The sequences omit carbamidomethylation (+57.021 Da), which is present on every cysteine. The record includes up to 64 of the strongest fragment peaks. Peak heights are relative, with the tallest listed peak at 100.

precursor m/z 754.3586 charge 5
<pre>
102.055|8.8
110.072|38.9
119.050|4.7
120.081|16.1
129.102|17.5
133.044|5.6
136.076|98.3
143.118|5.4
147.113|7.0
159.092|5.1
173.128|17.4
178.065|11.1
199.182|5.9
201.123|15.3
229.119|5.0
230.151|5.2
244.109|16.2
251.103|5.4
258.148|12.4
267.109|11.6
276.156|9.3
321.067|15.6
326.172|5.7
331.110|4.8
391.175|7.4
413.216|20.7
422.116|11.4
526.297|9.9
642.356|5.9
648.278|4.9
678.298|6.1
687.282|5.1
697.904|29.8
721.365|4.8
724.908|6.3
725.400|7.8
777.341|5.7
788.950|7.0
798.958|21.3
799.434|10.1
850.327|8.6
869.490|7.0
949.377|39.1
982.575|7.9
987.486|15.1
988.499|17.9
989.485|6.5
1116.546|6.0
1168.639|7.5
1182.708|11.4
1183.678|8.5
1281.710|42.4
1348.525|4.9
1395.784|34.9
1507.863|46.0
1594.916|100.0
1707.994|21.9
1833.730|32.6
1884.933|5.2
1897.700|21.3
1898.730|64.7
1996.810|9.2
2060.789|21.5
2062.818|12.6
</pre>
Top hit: CCTKPESERM(ox)PCTEDYLSLILNRLCVLHEK (strong, 90%)
PTMs: oxidation on M10; Elemental formula: C157H259N45O52S5; Calculated monoisotopic mass: 3766.7609 Da; Precursor error: -1.1 ppm; Backbone bonds with an ion: 13 of 29; Observed mass: 3766.757 Da
Marked peaks:
- imm E, 102.055
- imm H, 110.072
- y1-H2O+, 129.102
- a1+, 133.044
- imm Y, 136.076
- y1+, 147.113
- int(LS-CO), 173.128
- int(LS), 201.123
- int(TK), 230.151
- y2-H2O+, 258.148
- int(HE), 267.109
- y2+, 276.156
- b2+, 321.067
- y3+, 413.216
- b3+, 422.116
- y4+, 526.297
- y11++, 697.904
- y13-H2O++, 788.950
- b15++, 949.377
- y9+, 1168.639
- y10+, 1281.710
- y12+, 1507.863
- y13+, 1594.916
- y14+, 1707.994
- b15-CH4SO+, 1833.730
- b15+, 1897.700
- b16+, 2060.789

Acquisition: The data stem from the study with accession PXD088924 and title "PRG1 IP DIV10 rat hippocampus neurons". Source species: Rattus norvegicus. The sample: material: primary hippocampal neurons, immunoprecipitate; time: 10 days in vitro. Digested with trypsin. Spectra from Q Exactive HF-X. Multiply charged fragments may be listed at their singly charged m/z, since the data were charge-deconvoluted.